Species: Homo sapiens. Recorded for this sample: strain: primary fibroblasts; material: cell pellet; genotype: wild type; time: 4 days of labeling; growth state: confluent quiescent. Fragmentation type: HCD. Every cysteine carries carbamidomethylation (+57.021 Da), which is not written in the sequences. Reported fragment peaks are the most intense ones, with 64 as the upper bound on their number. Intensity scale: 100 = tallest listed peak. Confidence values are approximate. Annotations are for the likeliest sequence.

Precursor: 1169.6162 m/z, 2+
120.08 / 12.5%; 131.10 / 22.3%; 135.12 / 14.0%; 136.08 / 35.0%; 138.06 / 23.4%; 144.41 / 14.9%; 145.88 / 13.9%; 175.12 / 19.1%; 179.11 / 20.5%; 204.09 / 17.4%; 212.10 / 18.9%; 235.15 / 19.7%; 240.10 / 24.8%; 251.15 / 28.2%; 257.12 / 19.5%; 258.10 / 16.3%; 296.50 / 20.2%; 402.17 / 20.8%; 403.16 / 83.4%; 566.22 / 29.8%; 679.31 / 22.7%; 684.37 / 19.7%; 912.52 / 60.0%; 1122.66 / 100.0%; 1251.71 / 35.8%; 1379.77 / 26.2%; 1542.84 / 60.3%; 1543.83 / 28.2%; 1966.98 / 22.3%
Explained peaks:
immonium Y	136.08
y1	175.12
b2-17	240.10
b2	257.12
b3-18	402.17
b3-17	403.16
b4-17	566.22
b5-17	679.31
y8	912.52
y10	1122.66
y11	1251.71
y12	1379.77
y13	1542.84
Possible peptides: {"QQYYLVYQEPIPTAQLVQR via the M+1 peak": "90%"}
Molecular formula: C108H165N27O31; Share of listed intensity explained: 63%; Backbone bonds with an ion: 7 of 18; Protein match: Proteasome subunit alpha type-2 (PSMA2, P25787); Position in protein: 95-113; Observed mass: 2337.218 Da (M+1 peak); Residues the ladder does not order: Y3-V6, P10-I11, P12-Q18